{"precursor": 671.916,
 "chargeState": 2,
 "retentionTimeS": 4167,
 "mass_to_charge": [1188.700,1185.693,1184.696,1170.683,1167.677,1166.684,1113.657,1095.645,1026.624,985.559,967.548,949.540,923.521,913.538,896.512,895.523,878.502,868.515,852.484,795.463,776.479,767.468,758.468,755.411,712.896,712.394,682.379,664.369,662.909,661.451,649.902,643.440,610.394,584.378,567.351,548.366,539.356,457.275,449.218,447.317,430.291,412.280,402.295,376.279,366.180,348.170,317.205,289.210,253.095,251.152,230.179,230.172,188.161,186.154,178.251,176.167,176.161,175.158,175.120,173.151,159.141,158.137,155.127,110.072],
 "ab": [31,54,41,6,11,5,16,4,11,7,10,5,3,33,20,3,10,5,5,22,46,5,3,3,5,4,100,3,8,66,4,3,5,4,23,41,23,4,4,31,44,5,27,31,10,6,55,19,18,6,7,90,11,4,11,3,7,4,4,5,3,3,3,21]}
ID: (+229.16)-SLHDLTAK(+229.16)
Confidence: 99%
Mods: a TMT 6/10/11-plex tag on the N-terminus and a TMT 6/10/11-plex tag on K8
Backbone bonds with an ion: 7 of 7
Source protein: Metal dependent phosphohydrolase (Dhaf_4580, B8FWT3)
Location: 130-137
Organism: Desulfitobacterium hafniense
Order taken from the database: none
Fragment annotation: imm(H) 110.072, whole tag 230.172, internal-LH 251.152, internal-HD 253.095, a1 289.210, b1 317.205, internal-LHD 366.180, y1 376.279, a2 402.295, b2-H2O 412.280, b2 430.291, y2 447.317, y6^2 457.275, a3 539.356, y3 548.366, b3 567.351, y4-H2O 643.440, y4 661.451, p-H2O^2 662.909, b4-H2O 664.369, b4 682.379, y5-H2O 758.468, a5 767.468, y5 776.479, b5 795.463, a6 868.515, b6-H2O 878.502, y6-H2O 895.523, b6 896.512, y6 913.538, b7-H2O 949.540, b7 967.548, y7 1026.624

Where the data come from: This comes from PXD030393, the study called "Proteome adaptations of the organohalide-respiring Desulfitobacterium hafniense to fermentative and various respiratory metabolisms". In terms of species, the sample is from Desulfitobacterium hafniense DCB-2. Conditions of this sample: strain: DCB-2; material: cells; extract: OFF-Gel peptide fraction; fraction: 09. Proteolysis: trypsin. The instrument was Orbitrap Fusion Lumos, and the fragmentation method was HCD.